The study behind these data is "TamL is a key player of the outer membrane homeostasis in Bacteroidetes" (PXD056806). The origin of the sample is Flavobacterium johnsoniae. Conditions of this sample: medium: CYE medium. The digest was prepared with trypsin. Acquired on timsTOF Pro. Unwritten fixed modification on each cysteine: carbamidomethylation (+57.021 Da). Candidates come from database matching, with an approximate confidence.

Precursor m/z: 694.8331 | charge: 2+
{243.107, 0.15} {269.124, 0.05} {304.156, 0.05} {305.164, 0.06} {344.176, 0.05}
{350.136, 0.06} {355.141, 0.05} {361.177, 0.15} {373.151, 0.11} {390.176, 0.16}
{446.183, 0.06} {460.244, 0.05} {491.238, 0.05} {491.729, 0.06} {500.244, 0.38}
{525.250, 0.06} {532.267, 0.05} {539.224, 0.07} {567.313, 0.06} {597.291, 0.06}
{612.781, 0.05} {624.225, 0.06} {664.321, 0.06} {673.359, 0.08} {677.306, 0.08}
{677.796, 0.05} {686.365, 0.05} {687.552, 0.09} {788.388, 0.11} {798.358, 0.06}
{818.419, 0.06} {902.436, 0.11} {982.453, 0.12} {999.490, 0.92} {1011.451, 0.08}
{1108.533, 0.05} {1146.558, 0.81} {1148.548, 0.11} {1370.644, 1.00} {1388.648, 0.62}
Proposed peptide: QNFPNDVNVGER, very strong
Molecular formula: C58H89N19O21
Calculated mass: 1387.6480 Da
Error: +2.6 ppm
Intensity explained: 63%
Cleavages seen: 8 of 11
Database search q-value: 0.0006
Measured neutral mass: 1387.652 Da
Peptide ends: one end was not made by the enzyme
Fragment annotation: b2 at 243.107, y2 at 304.156, y3 at 361.177, b3-17 at 373.151, b3 at 390.176, y4 at 460.244, y9-18^2+ at 491.238, y9-17^2+ at 491.729, y9^2+ at 500.244, y6 at 673.359, y7 at 788.388, y8 at 902.436, y9-17 at 982.453, y9 at 999.490, b9-17 at 1011.451, y10 at 1146.558, parent at 1388.648